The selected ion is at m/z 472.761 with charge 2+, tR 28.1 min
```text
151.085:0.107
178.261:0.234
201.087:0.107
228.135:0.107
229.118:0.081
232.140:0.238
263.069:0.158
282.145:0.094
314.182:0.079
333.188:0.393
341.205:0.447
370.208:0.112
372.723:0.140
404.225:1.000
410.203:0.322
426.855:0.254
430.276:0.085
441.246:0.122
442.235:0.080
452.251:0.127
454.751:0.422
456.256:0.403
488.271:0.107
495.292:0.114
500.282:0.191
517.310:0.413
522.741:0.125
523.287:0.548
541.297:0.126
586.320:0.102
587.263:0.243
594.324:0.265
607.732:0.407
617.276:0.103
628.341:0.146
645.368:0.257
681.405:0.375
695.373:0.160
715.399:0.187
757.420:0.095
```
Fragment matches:
m/z 201.087: b2
m/z 228.135: internal VQ
m/z 232.140: y2
m/z 282.145: b3-18
m/z 314.182: y6-18^2+
m/z 333.188: y3
m/z 372.723: y7^2+
m/z 404.225: y4
m/z 410.203: b4-18
m/z 500.282: y5-17
m/z 517.310: y5
m/z 523.287: b5-18
m/z 541.297: b5
m/z 594.324: b6-18
m/z 628.341: y6-17
m/z 645.368: y6
m/z 695.373: b7-18
Possible sequences:
* EAVQIATGR | high, 99%
Chemical formula: C39H69N13O14
Bonds covered: 6 of 8
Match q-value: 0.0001
From protein: Sialidase-4 (NEU4, Q8WWR8)
Position in protein: 111-119
Observed mass: 943.507 Da

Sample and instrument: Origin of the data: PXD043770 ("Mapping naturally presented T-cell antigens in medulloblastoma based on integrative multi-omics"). Organism(s): Homo sapiens. The sample: material: brain tumor tissue; clinical group: medulloblastoma; extract: HLA class I immunoprecipitation (W6/32). Enzyme field: none; sample not digested. Acquired on Orbitrap Fusion Lumos with CID.